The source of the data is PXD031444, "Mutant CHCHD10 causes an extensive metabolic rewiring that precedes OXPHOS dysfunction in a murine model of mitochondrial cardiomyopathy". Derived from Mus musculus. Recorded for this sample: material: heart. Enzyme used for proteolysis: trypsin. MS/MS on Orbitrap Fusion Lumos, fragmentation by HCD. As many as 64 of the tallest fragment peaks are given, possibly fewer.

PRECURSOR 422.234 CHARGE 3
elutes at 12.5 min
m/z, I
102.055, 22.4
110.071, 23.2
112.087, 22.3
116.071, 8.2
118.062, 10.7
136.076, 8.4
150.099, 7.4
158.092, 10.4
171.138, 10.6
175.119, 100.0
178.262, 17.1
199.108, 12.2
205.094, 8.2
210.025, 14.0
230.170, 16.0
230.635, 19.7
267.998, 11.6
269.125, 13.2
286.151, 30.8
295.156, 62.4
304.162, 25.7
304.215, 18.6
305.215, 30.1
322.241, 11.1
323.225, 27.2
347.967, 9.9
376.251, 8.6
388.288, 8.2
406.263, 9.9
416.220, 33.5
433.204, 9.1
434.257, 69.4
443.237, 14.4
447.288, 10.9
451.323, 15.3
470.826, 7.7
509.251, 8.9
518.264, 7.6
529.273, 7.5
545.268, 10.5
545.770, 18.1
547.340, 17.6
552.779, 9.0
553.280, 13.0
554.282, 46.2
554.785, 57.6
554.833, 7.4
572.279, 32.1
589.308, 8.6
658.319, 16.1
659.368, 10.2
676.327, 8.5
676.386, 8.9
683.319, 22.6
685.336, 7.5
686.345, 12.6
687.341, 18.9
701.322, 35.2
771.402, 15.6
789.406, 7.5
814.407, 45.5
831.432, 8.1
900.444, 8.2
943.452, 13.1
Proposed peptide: (tmtpro)-EIEERER - 60% or (tmtpro)-ELEERER - 40%
Leucine and isoleucine cannot be told apart here.
Marked peaks (best match): 175.119 (y1), 304.162 (y2), 230.635 (y3^2), 589.308 (y4), 295.156 (y4^2), 831.432 (y6), 416.220 (y6^2), 434.257 (b1), 547.340 (b2), 676.386 (b3), 158.092 (y1-NH3), 286.151 (y2-H2O), 443.237 (y3-NH3), 572.279 (y4-NH3), 701.322 (y5-NH3), 814.407 (y6-NH3), 406.263 (a1), 102.055 (imm(E)), 112.087 (imm(R-NH3)), 305.215 (intact tag)